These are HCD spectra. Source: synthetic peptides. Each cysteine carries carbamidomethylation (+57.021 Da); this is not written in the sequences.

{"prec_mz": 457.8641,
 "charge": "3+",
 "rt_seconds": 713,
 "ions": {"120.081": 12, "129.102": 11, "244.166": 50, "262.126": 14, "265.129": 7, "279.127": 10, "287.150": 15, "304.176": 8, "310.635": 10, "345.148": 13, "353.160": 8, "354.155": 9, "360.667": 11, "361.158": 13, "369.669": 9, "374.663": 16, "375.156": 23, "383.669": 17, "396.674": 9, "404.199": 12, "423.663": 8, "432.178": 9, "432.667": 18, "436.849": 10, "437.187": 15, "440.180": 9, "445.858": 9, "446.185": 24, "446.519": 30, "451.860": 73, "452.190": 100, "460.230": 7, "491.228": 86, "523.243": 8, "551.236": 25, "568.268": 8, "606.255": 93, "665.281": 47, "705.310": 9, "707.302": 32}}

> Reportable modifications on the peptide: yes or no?
No reportable modification.

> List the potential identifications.
* FRSCNTDSCPK: very high

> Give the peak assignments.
{"parent-NH3³⁺": 452.190, "y5": 606.255, "y4": 491.228, "parent-H2O³⁺": 451.860, "y2": 244.166, "b5": 665.281, "y6": 707.302, "b4": 551.236, "b6-NH3²⁺": 375.156, "b7-NH3²⁺": 432.667, "b6²⁺": 383.669, "b6-H2O²⁺": 374.663, "b2-NH3": 287.150, "y6-H2O²⁺": 345.148, "y3": 404.199, "immonium F": 120.081, "y1-H2O": 129.102, "b7-H2O²⁺": 432.178, "y6²⁺": 354.155, "a4": 523.243, "b2": 304.176}

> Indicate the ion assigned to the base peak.
The ion at m/z 452.190 is parent-NH3³⁺, corresponding to the whole peptide after loss of ammonia.

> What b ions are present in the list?
b2, b4, b5 and b6.

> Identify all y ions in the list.
y2, y3, y4, y5 and y6.

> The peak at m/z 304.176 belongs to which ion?
At m/z 304.176: b2, corresponding to the first 2 residues (FR), charge 1+.